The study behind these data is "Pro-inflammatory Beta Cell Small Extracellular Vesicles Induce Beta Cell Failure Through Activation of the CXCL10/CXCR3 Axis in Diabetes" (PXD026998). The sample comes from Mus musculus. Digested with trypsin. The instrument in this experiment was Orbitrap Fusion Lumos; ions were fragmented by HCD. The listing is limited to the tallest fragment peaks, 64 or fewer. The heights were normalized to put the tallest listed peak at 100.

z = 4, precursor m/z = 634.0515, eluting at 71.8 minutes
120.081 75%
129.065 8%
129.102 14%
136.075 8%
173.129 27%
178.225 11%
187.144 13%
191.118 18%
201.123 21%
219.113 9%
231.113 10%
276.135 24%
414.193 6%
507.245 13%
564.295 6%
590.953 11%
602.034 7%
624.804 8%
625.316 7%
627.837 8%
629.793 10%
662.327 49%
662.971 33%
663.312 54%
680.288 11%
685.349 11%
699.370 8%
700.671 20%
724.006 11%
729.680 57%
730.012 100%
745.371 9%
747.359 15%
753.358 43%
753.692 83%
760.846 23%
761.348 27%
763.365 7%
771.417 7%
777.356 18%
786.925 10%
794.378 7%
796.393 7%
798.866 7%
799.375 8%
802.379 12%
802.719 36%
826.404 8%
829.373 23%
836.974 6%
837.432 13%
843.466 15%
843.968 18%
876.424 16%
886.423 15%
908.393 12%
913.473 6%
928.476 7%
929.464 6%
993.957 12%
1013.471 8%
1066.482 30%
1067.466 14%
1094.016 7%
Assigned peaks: 120.08 [Imm-F] | 129.07 [b2+] | 173.13 [internal-SL-CO] | 191.12 [internal-AF-CO] | 201.12 [internal-SL] | 219.11 [internal-AF] | 276.14 [b3+] | 507.25 [y8++] | 590.95 [y14+++] | 602.03 [y20++++] | 627.84 [y10++] | 629.79 [precursor-NH3++++] | 662.33 [y5+] | 662.97 [y16+++] | 663.31 [y16+++ iso1] | 685.35 [y11++] | 700.67 [y17+++] | 729.68 [y18+++] | 730.01 [y18+++ iso1] | 753.36 [y19+++] | 753.69 [y19+++ iso1] | 763.37 [b8+] | 777.36 [y6+] | 802.38 [y20+++] | 876.42 [y7+] | 993.96 [y16++] | 1013.47 [y8+] | 1094.02 [y18++]
Match: GAFASLSELHC[+47.9847]DKLHVDPENFR (90%)
Modified residues: trioxidation on C11 | Monoisotopic mass: 2532.1703 Da | Precursor mass error: +2.6 ppm | Stretches of unproven order: G1-A2, S7-E8, L9-C11, K13-L14, P18-R22